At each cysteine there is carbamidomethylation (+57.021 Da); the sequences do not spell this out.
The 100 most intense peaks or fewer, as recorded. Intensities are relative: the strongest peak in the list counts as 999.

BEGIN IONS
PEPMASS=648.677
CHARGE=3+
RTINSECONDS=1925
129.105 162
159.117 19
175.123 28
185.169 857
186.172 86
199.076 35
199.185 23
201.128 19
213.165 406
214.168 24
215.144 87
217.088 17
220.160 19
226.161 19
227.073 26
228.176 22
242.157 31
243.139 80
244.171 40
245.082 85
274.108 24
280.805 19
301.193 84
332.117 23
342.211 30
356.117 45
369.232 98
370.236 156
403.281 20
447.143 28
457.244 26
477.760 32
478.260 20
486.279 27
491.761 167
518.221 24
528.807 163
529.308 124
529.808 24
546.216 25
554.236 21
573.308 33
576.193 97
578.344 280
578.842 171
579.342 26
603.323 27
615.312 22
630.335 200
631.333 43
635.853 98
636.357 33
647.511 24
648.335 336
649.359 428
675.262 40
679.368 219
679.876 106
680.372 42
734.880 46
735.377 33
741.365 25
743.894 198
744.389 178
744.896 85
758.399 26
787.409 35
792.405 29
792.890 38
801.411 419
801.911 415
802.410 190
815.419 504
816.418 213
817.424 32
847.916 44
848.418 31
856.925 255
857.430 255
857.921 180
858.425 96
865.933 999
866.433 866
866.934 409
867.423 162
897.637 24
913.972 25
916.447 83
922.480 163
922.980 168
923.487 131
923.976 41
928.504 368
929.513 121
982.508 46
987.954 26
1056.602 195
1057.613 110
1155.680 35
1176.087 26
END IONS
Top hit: VLEDESDVKQLWLQLK via the M+1 peak
P(correct): 35%
Other possibilities: VLEDESDVKQ[+0.9840]LWLQLK 10%; VLEDESDVKQLWLQ[+0.9840]LK 10%
Explained peaks, assuming the first: 922.980 = y15^2 13C | 922.480 = y15^2 | 923.487 = y15^2 13C2 | 913.972 = y15-NH3^2

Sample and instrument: The biological material was derived from Homo sapiens. Proteolytic enzyme: trypsin. Tandem mass spectra were obtained by HCD.